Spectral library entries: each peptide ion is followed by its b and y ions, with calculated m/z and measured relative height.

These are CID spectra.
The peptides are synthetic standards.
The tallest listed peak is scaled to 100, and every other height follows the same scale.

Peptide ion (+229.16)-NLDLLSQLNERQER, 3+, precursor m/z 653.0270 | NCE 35
216.614;1 <y3^2>
294.664;17 <y4^2>
304.162;2 <y2>
344.213;6 <b1>
416.207;3 <y6^2>
432.220;4 <y3>
457.297;6 <b2>
472.749;2 <y7^2>
536.778;5 <y8^2>
572.324;64 <b3>
580.294;5 <y9^2>
588.321;3 <y4>
636.836;4 <y10^2>
685.408;44 <b4>
693.378;100 <y11^2>
717.364;2 <y5>
750.892;8 <y12^2>
763.430;7 <b11^2>
798.492;23 <b5>
807.434;8 <y13^2>
827.460;9 <b12^2>
831.407;1 <y6>
885.524;9 <b6>
891.981;78 <b13^2>
944.491;1 <y7>
1013.583;6 <b7>
1126.667;3 <b8>
1369.752;4 <b10>

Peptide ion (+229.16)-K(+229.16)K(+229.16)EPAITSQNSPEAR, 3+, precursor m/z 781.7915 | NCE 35
246.156;13 <y2>
294.218;1 <b1^2>
472.251;17 <y4>
537.368;100 <b3^2>
559.283;10 <y5>
585.894;8 <b4^2>
587.428;6 <b1>
621.413;45 <b5^2>
635.823;1 <y12^2>
673.326;8 <y6>
677.955;38 <b6^2>
700.344;8 <y13^2>
728.479;23 <b7^2>
771.995;10 <b8^2>
801.385;7 <y7>
836.024;8 <b9^2>
878.973;10 <y14^2>
888.417;13 <y8>
893.046;25 <b10^2>
936.562;21 <b11^2>
944.686;2 <b2>
985.088;2 <b12^2>
989.465;25 <y9>
1049.609;95 <b13^2>
1073.729;7 <b3>
1085.128;24 <b14^2>
1102.549;11 <y10>
1173.586;2 <y11>
1270.639;38 <y12>
1354.903;2 <b6>
1399.681;3 <y13>

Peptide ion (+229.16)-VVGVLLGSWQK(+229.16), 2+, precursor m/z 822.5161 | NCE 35
329.239;41 <b1>
376.276;29 <y1>
417.737;1 <y5^2>
428.307;34 <b2>
485.328;41 <b3>
504.334;23 <y2>
530.821;1 <y7^2>
580.355;2 <y8^2>
584.397;66 <b4>
608.866;1 <y9^2>
658.400;3 <y10^2>
690.414;27 <y3>
697.481;83 <b5>
777.446;34 <y4>
810.565;65 <b6>
834.467;100 <y5>
867.586;22 <b7>
947.551;58 <y6>
954.619;16 <b8>
1060.635;67 <y7>
1140.698;4 <b9>
1159.704;14 <y8>
1216.725;60 <y9>
1268.756;17 <b10>
1315.794;62 <y10>

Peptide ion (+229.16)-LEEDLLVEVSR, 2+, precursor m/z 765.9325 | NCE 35
262.151;2 <y2>
295.169;1 <y5^2>
343.254;20 <b1>
361.219;27 <y3>
472.297;25 <b2>
490.262;8 <y4>
589.330;11 <y5>
601.339;12 <b3>
702.414;15 <y6>
716.366;97 <b4>
815.499;100 <y7>
829.450;40 <b5>
930.525;17 <y8>
942.535;46 <b6>
1041.603;33 <b7>
1059.568;24 <y9>
1170.646;52 <b8>
1188.611;34 <y10>
1269.714;7 <b9>
1356.746;20 <b10>

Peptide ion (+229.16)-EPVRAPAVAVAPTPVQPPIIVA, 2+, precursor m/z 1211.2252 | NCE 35
359.213;2 <b1>
512.344;3 <y5>
555.334;1 <b3>
609.397;43 <y6>
645.890;3 <b11^2>
694.417;2 <b12^2>
711.435;4 <b4>
737.456;2 <y7>
744.940;7 <b13^2>
782.472;3 <b5>
793.467;3 <b14^2>
836.524;2 <y8>
843.001;3 <b15^2>
879.525;5 <b6>
907.030;54 <b16^2>
933.577;15 <y9>
955.557;12 <b17^2>
983.596;1 <y20^2>
1004.083;6 <b18^2>
1032.122;8 <y21^2>
1034.625;4 <y10>
1049.630;19 <b8>
1060.625;55 <b19^2>
1117.167;92 <b20^2>
1120.668;10 <b9>
1131.677;16 <y11>
1166.701;100 <b21^2>
1219.736;14 <b10>
1290.773;38 <b11>
1372.820;2 <y14>
1387.826;12 <b12>
1471.888;4 <y15>
1488.874;20 <b13>
1542.925;2 <y16>
1585.926;11 <b14>
1684.995;15 <b15>
1711.015;2 <y18>
1813.053;48 <b16>
1867.116;2 <y19>
1910.106;5 <b17>

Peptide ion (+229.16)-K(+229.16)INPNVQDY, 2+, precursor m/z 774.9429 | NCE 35
425.167;3 <y3>
456.308;3 <b4^2>
513.329;41 <b5^2>
524.235;1 <y4>
562.863;32 <b6^2>
587.428;9 <b1>
626.893;57 <b7^2>
684.406;100 <b8^2>
700.512;8 <b2>
735.331;13 <y6>
814.555;27 <b3>
849.374;2 <y7>
1025.651;6 <b5>
1124.719;17 <b6>

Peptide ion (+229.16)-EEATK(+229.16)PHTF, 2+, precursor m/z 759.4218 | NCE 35
359.213;14 <b1>
404.193;1 <y3>
429.755;1 <y5^2>
480.279;1 <y6^2>
488.255;26 <b2>
501.246;21 <y4>
509.303;34 <b5^2>
557.829;9 <b6^2>
559.292;14 <b3>
580.319;3 <y8^2>
626.359;100 <b7^2>
660.340;14 <b4>
676.882;42 <b8^2>
858.503;11 <y5>
959.551;11 <y6>
1017.598;83 <b5>
1030.588;24 <y7>
1159.631;15 <y8>

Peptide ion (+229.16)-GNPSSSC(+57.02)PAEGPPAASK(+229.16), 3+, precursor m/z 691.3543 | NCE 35
287.192;3 <b1>
303.195;4 <y4^2>
351.721;5 <y5^2>
376.276;15 <y1>
400.247;100 <y6^2>
401.235;13 <b2>
428.758;32 <y7^2>
463.308;39 <y2>
493.279;6 <y8^2>
534.345;26 <y3>
577.324;51 <y10^2>
585.319;8 <b4>
605.382;9 <y4>
657.340;8 <y11^2>
672.351;11 <b5>
700.856;1 <y12^2>
702.435;21 <y5>
744.372;3 <y13^2>
759.383;8 <b6>
787.888;1 <y14^2>
799.488;47 <y6>
836.414;5 <y15^2>
856.509;43 <y7>
919.414;49 <b7>
985.552;5 <y8>
1056.589;1 <y9>
1087.504;6 <b9>
1153.641;5 <y10>
1216.547;20 <b10>
1273.568;29 <b11>

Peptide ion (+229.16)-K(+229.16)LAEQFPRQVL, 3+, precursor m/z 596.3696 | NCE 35
231.170;6 <y2>
294.218;22 <b1^2>
350.760;31 <b2^2>
386.278;44 <b3^2>
450.800;100 <b4^2>
508.780;3 <y8^2>
514.829;81 <b5^2>
515.330;53 <y4>
587.428;19 <b1>
588.363;86 <b6^2>
612.383;44 <y5>
636.889;8 <b7^2>
700.512;8 <b2>
714.940;33 <b8^2>
759.451;33 <y6>
771.549;11 <b3>
778.969;28 <b9^2>
828.503;14 <b10^2>
887.510;36 <y7>
900.592;6 <b4>
1016.552;22 <y8>
1028.651;6 <b5>
1087.589;17 <y9>
1175.719;6 <b6>
1200.674;11 <y10>

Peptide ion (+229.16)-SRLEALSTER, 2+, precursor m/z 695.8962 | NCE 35
304.162;4 <y2>
317.202;4 <b1>
393.737;2 <b5^2>
405.209;2 <y3>
450.279;4 <b6^2>
459.748;5 <y8^2>
473.303;20 <b2>
492.241;7 <y4>
493.795;2 <b7^2>
537.799;6 <y9^2>
544.319;9 <b8^2>
586.387;11 <b3>
605.325;7 <y5>
608.840;45 <b9^2>
676.362;73 <y6>
715.430;47 <b4>
786.467;5 <b5>
805.405;12 <y7>
899.551;9 <b6>
918.489;29 <y8>
986.583;8 <b7>
1074.590;1 <y9>
1087.631;6 <b8>
1216.673;100 <b9>